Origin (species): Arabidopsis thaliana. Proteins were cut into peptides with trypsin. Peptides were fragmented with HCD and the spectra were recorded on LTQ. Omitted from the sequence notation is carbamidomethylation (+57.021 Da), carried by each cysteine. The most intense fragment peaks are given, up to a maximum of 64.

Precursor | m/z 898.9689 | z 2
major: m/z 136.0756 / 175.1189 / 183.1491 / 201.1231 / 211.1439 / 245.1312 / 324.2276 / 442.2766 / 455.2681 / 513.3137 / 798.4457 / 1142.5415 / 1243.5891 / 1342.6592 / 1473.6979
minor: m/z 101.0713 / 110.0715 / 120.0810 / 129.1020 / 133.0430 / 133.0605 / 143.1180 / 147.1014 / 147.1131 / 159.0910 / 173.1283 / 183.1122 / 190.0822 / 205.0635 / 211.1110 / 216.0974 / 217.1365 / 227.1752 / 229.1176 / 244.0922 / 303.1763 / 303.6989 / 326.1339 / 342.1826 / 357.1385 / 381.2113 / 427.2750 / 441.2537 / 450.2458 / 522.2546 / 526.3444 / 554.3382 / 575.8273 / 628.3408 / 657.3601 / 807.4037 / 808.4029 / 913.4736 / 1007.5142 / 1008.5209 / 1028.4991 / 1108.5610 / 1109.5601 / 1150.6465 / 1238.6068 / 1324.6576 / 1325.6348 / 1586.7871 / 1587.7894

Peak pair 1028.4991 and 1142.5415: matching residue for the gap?
Between the peaks lies a gap of 114.0424, matching asparagine (N), for which the residue mass is 114.0429.

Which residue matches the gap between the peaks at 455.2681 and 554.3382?
The interval measures 99.0701 and matches valine (V), residue mass 99.0684.

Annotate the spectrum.
211.1439 [b2+], 183.1491 [a2+], 324.2276 [b3+], 513.3137 [y5+], 1243.5891 [y12+], 455.2681 [b4+], 442.2766 [y4+], 1342.6592 [y13+], 798.4457 [y8+], 1473.6979 [y14+], 175.1189 [y1+], 201.1231 [int(VT)], 1142.5415 [y11+], 245.1312 [int(IM)], 554.3382 [b5+], 628.3408 [y6+], 1325.6348 [y13-NH3+], 427.2750 [a4+], 913.4736 [y9+], 1028.4991 [y10+], 1587.7894 [y15+ 13C], 1586.7871 [y15+], 217.1365 [int(IM-CO)], 173.1283 [int(VT-CO)], 183.1122 [int(VT-H2O)], 1324.6576 [y13-H2O+], 229.1176 [int(ID)], 216.0974 [int(TN)], 227.1752 [int(II)], 526.3444 [a5+]

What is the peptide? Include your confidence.
PIIMVTNDDGIDAPGLR
Reliability: 99%